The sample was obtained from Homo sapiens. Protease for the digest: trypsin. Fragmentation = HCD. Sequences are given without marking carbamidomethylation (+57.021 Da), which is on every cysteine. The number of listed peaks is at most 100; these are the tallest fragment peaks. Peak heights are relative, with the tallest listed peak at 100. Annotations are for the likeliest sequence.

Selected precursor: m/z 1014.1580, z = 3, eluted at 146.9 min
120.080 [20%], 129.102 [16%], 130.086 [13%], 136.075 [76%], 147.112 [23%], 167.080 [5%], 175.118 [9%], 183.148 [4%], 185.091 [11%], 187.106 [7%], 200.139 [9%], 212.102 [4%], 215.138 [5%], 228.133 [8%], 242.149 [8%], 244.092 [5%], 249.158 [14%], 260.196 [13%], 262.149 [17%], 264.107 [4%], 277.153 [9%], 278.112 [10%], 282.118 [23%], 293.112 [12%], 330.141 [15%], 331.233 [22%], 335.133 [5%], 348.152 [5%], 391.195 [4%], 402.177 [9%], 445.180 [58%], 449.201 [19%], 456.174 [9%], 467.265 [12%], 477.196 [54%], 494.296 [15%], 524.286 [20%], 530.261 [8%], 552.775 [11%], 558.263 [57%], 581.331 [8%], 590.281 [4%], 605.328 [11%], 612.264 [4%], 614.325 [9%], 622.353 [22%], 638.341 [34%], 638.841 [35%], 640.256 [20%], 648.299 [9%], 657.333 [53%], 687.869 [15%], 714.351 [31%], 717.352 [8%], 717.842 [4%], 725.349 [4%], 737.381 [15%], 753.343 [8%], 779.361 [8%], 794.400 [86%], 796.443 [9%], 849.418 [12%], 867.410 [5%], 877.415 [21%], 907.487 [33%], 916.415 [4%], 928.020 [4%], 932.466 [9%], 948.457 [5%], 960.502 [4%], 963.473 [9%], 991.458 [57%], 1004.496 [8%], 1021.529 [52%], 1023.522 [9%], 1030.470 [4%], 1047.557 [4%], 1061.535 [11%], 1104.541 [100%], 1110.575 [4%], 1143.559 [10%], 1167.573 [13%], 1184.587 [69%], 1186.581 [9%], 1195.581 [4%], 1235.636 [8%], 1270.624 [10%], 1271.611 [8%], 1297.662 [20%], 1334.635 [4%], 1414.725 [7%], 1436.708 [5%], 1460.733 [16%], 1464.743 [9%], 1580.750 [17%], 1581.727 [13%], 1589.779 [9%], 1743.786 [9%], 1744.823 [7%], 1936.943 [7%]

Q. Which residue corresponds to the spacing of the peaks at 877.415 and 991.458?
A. Difference 114.043, in line with asparagine (N) (residue mass 114.043).

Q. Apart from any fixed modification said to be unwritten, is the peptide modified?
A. Yes, list carbamylation on the N-terminus.

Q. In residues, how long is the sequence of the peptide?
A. 25 residues.

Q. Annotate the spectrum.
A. b9 at 1104.541, y7 at 794.400, Y immonium at 136.075, y10 at 1184.587, b3 at 445.180, b4 at 558.263, b8 at 991.458, internal-PSYE at 477.196, b5 at 657.333, y9 at 1021.529, y8 at 907.487, b6 at 714.351, y1 at 147.112, b2 at 282.118, y5 at 622.353, y3 at 331.233, b7 at 877.415, internal-PSYEY at 640.256, y11 at 1297.662, y12 at 1460.733, y1-H2O at 129.102, y4 at 494.296, y6 at 737.381, internal-PSY-H2O at 330.141, internal-YI-CO at 249.158, y10-NH3 at 1167.573, y2 at 260.196, y1-NH3 at 130.086, internal-YE at 293.112, a7 at 849.418, b9++ at 552.775, y5-NH3 at 605.328, internal-PS at 185.091, b11-H2O at 1270.624, internal-YN at 278.112, b14 at 1743.786, internal-YEY at 456.174, y13 at 1589.779, internal-NL-CO at 200.139, internal-YI at 277.153, b11-NH3 at 1271.611, internal-PSYEYL at 753.343, internal-NL at 228.133, y9-NH3 at 1004.496, y16 at 1936.943, internal-DQ at 244.092, internal-PSY at 348.152, internal-GYN at 335.133, internal-PS-H2O at 167.080, b12-NH3++ at 717.842, internal-YNL at 391.195, b2-H2O at 264.107

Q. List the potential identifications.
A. [Carbamyl]-THYIVGYNLPSYEYLYNLGDQYALK
How sure: 99%

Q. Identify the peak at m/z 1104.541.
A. The identity of the m/z 1104.541 peak is b9: the first 9 residues (THYIVGYNL), charge 1+.

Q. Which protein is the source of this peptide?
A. Dolichyl-diphosphooligosaccharide--protein glycosyltransferase subunit 1 (RPN1, P04843), residues 328 to 352.